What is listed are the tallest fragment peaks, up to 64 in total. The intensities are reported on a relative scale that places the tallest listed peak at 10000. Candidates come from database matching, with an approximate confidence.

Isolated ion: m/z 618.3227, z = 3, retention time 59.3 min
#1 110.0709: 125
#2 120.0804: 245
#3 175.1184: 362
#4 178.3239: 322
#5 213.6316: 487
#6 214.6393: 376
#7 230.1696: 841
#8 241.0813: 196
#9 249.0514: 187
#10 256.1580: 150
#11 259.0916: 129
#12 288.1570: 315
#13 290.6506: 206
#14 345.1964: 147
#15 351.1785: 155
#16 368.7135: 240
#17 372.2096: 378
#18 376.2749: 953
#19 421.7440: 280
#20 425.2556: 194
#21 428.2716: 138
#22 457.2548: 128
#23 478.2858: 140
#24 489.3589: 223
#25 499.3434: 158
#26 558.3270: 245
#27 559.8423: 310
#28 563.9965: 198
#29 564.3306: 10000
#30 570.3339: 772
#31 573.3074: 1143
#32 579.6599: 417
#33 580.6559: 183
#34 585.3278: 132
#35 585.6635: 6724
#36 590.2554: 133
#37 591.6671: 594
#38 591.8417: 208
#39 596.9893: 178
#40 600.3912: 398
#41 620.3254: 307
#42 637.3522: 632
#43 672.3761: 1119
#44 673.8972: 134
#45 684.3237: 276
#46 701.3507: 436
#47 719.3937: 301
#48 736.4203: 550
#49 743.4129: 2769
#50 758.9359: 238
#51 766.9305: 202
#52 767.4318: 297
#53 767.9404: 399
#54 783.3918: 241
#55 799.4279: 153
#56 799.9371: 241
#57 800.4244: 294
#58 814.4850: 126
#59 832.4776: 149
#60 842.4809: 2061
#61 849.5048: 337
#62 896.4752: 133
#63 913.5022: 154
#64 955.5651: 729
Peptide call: (+229.16)-DLDVAVLVGS(+79.97)M(+15.99)PRR
Confidence in the match: 0.99
Modified residues: a TMT 6/10/11-plex tag on the N-terminus, phosphorylation on S10 and oxidation on M11
Monoisotopic mass: 1851.9481 Da
Error: -1.0 ppm
Intensity explained: 45%
Bonds covered: 9 of 13
Taxon: Mus musculus
Precursor neutral mass: 1851.946 Da
Residues whose order the peaks leave open: L2-D3, V8-S10, P12-R13
Marked peaks:
#1 110.0709: 125 (?)
#2 120.0804: 245 (?)
#3 175.1184: 362 (y1)
#4 178.3239: 322 (?)
#5 213.6316: 487 (?)
#6 214.6393: 376 (y3²⁺)
#7 230.1696: 841 (cleaved tag)
#8 241.0813: 196 (?)
#9 249.0514: 187 (?)
#10 256.1580: 150 (y4-CH4SO²⁺)
#11 259.0916: 129 (?)
#12 288.1570: 315 (y4²⁺)
#13 290.6506: 206 (?)
#14 345.1964: 147 (b1)
#15 351.1785: 155 (y6-H3PO4²⁺)
#16 368.7135: 240 (?)
#17 372.2096: 378 (?)
#18 376.2749: 953 (?)
#19 421.7440: 280 (?)
#20 425.2556: 194 (?)
#21 428.2716: 138 (y3)
#22 457.2548: 128 (y8-H3PO4²⁺)
#23 478.2858: 140 (?)
#24 489.3589: 223 (?)
#25 499.3434: 158 (?)
#26 558.3270: 245 (?)
#27 559.8423: 310 (?)
#28 563.9965: 198 (?)
#29 564.3306: 10000 (?)
#30 570.3339: 772 (?)
#31 573.3074: 1143 (b3)
#32 579.6599: 417 (?)
#33 580.6559: 183 (?)
#34 585.3278: 132 (?)
#35 585.6635: 6724 (precursor-H3PO4³⁺)
#36 590.2554: 133 (?)
#37 591.6671: 594 (?)
#38 591.8417: 208 (y11-H3PO4²⁺)
#39 596.9893: 178 (precursor-CH4SO³⁺)
#40 600.3912: 398 (?)
#41 620.3254: 307 (?)
#42 637.3522: 632 (?)
#43 672.3761: 1119 (b4)
#44 673.8972: 134 (?)
#45 684.3237: 276 (?)
#46 701.3507: 436 (y6-H3PO4)
#47 719.3937: 301 (?)
#48 736.4203: 550 (?)
#49 743.4129: 2769 (b5)
#50 758.9359: 238 (?)
#51 766.9305: 202 (?)
#52 767.4318: 297 (?)
#53 767.9404: 399 (?)
#54 783.3918: 241 (?)
#55 799.4279: 153 (?)
#56 799.9371: 241 (?)
#57 800.4244: 294 (y7-H3PO4)
#58 814.4850: 126 (a6)
#59 832.4776: 149 (?)
#60 842.4809: 2061 (b6)
#61 849.5048: 337 (?)
#62 896.4752: 133 (?)
#63 913.5022: 154 (y8-H3PO4)
#64 955.5651: 729 (b7)

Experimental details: Taxon: Mus musculus. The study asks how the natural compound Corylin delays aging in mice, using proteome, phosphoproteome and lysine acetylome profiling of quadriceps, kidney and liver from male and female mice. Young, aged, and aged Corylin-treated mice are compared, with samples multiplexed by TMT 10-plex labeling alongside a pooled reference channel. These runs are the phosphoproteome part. Digest: trypsin. The mass spectrometer was Orbitrap Fusion Lumos.